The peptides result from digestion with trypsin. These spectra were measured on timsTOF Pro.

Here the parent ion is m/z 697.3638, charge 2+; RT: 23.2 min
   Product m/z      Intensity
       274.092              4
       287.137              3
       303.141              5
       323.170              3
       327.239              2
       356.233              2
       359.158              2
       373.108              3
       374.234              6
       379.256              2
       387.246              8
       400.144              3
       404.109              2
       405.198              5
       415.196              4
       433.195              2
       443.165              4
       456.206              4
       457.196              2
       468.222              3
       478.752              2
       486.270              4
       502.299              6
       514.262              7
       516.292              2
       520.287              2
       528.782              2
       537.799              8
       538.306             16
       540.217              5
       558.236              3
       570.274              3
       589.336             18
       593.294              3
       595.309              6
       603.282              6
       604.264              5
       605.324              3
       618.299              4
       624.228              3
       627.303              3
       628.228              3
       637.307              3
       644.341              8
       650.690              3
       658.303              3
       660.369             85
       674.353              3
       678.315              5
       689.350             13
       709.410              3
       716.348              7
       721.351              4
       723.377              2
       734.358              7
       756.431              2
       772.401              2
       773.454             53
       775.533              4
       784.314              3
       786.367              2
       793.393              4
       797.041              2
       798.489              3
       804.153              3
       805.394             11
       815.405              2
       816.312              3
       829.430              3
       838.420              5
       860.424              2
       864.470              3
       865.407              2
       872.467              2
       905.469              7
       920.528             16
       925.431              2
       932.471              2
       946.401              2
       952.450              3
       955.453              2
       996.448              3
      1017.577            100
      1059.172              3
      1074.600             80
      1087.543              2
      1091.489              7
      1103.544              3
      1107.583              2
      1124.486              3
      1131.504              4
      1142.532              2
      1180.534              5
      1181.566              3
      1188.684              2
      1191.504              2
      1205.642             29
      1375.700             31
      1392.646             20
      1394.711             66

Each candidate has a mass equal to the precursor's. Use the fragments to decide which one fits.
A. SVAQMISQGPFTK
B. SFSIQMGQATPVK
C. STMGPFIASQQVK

Answer: C
The matched b and y ions number 0 for A, 0 for B and 11 for C.

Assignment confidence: confident, 99%
What each peak is:
1017.577,y9
660.369,y6
1074.600,y10
773.454,y7
1205.642,y11
589.336,y5
920.528,y8
805.394,b8
644.341,int. PFIASQ
537.799,y10^2+
716.348,b7-H2O
734.358,b7
502.299,y4
1131.504,b11-NH3
415.196,int. ASQQ
287.137,int. ASQ
356.233,y3-H2O
433.195,int. MGPF
756.431,y7-NH3